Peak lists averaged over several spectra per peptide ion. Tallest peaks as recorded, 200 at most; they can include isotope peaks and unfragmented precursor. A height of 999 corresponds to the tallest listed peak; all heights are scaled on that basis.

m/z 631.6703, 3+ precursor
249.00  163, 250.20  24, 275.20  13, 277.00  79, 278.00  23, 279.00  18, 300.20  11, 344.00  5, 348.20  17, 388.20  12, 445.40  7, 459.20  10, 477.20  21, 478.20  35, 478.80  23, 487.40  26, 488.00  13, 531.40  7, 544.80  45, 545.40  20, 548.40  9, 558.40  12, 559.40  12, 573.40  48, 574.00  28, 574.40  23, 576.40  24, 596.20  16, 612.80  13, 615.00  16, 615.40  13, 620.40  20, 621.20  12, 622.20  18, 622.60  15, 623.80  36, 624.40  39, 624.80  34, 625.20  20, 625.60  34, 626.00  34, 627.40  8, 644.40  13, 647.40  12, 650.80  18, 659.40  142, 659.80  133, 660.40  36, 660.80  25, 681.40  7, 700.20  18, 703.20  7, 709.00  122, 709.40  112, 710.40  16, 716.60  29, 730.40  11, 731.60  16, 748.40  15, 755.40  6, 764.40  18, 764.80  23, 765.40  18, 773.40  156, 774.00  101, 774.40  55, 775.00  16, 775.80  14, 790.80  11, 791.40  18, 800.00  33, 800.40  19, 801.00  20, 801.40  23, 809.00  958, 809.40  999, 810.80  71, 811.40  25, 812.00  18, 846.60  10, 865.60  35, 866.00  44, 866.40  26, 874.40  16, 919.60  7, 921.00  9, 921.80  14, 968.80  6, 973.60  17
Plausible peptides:
1) YLAEVATGDEKTNIIQK (99%)
Mods: none; Calculated monoisotopic mass: 1891.9891 Da; Order not fixed by the main ion series: Y1-L2, E10-K11, T12-K17
Annotation: a2 at 249.00 | b4 at 477.20 | y8 2+ at 487.40 | y9 2+ at 544.80 | y10 2+ at 573.40 | b5 at 576.40 | y11 2+ at 623.80 | y12 2+ at 659.40 | y13 2+ at 709.00 | y6 at 716.60 | y14 2+ at 773.40 | y15 2+ at 809.40

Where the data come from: The analysed material came from Danio rerio. The data were collected using CID fragmentation. Fragment masses are of low resolution, good to about 0.5 m/z.